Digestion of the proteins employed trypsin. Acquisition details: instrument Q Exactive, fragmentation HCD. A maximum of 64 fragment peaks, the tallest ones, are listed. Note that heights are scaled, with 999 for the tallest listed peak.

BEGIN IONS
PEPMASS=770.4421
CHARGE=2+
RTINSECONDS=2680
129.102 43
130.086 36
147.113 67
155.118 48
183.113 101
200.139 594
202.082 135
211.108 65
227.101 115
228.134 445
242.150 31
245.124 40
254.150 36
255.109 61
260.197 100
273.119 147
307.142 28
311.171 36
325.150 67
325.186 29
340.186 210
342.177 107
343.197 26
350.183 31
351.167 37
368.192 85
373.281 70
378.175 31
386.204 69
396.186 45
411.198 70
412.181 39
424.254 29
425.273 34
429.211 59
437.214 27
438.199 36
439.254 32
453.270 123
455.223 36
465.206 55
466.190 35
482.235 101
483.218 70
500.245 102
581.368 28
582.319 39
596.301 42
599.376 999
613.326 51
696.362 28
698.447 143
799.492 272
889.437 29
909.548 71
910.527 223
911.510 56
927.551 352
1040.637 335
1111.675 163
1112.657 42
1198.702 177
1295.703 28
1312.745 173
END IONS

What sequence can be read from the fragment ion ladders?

From precursor m/z 770.4421 and charge 2+, the neutral mass comes to 1538.870 Da.

For the y series, read from the C-terminus and start from water plus a proton (19.018):
y1 147.113: +128.095 = K
y2 260.197: +113.084 = L/I
y3 373.281: +113.084 = L/I
y5 599.376: +226.095 = a gap that may be E + P (this step gives no order)
y6 698.447: +99.071 = V
y7 799.492: +101.045 = T
y8 927.551: +128.059 = Q
y9 1040.637: +113.086 = L/I
y10 1111.675: +71.038 = A
y11 1198.702: +87.027 = S
y12 1312.745: +114.043 = N
From the last y ion to the whole peptide (MH+): 227.13 = a gap that may be A + R, or L/I + N, or Q + V (this step gives no order)

b ladder, starting at 1.007 for a proton, read from the N-terminus:
b2 228.134: +227.127 = a gap that may be A + R, or L/I + N, or Q + V (this step gives no order)
b3 342.177: +114.043 = N
b4 429.211: +87.034 = S
b5 500.245: +71.034 = A
b6 613.326: +113.081 = L/I

These singly charged ions give only part of the sequence: <gap 227.127>NSALQTV<gap 226.095>LLK. L = Leu or Ile.

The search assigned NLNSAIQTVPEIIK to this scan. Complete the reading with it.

NL accounts for the 227.127 gap (calc. 227.127).
PE accounts for the 226.095 gap (calc. 226.095).
Total: 1538.867 Da calculated, 1538.870 Da from the precursor.

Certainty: almost certain
Ions assigned:
y1	147.11
y2	260.20
y3	373.28
y5	599.38
y6	698.45
y7	799.49
y8	927.55
y9	1040.64
y10	1111.68
y11	1198.70
y12	1312.75
b2	228.13
b3	342.18
b4	429.21
b5	500.25
b6	613.33
y1-H2O	129.10
y1-NH3	130.09
y5-H2O	581.37
y8-H2O	909.55
y8-NH3	910.53
b2-NH3	211.11
b3-NH3	325.15
b4-H2O	411.20
b4-NH3	412.18
b5-H2O	482.24
b5-NH3	483.22
b6-NH3	596.30
a2	200.14
int(NS)	202.08
int(PE)	227.10
int(IQ)	242.15
int(NSA-H2O)	255.11
int(NSA)	273.12
int(IQT-H2O)	325.19
int(PEI)	340.19
int(IQT)	343.20
int(LNSA)	386.20
int(VPEI)	439.25
int(PEII)	453.27